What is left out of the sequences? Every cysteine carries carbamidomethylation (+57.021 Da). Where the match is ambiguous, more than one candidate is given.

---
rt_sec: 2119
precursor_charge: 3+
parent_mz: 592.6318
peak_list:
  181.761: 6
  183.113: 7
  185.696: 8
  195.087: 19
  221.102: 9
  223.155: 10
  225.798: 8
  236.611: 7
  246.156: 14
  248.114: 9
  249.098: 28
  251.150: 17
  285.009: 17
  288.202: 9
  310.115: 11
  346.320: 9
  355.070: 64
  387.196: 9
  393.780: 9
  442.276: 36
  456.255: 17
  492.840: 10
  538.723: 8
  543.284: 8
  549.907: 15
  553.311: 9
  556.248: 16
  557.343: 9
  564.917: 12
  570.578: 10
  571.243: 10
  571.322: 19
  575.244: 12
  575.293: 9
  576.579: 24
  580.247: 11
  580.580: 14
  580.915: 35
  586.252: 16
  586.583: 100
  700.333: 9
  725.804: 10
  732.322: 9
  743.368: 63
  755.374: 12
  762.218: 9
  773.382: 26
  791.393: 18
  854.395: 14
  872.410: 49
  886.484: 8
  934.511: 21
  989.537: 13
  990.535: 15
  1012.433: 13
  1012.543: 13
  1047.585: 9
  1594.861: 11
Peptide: EVKGEFTIEGDEGPLR 0.90
PTMs: none
Theoretical neutral mass: 1774.8737 Da
Mass error: -0.1 ppm
Source protein: Iron-sulfur cluster assembly factor IBA57 homolog, mitochondrial (CTHT_0070650, G0SHN3)
Protein positions: 422-437
Measured neutral mass: 1774.874 Da
Order not shown by the fragments: E1-E5, F6-T7, G10-D11, G13-P14, L15-R16
Peak assignments: 288.202: y2, 387.196: b7-18(2+), 442.276: y4, 543.284: b5, 553.311: y5-18, 571.322: y5, 743.368: y7, 773.382: b7-18, 791.393: b7, 854.395: y8-18, 872.410: y8

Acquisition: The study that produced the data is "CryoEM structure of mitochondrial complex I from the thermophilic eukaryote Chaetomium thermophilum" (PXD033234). Sample species: Thermochaetoides thermophila. The sample: material: purified mitochondrial complex I. The digesting enzyme was trypsin. MS/MS on Orbitrap Fusion Lumos, fragmentation by HCD.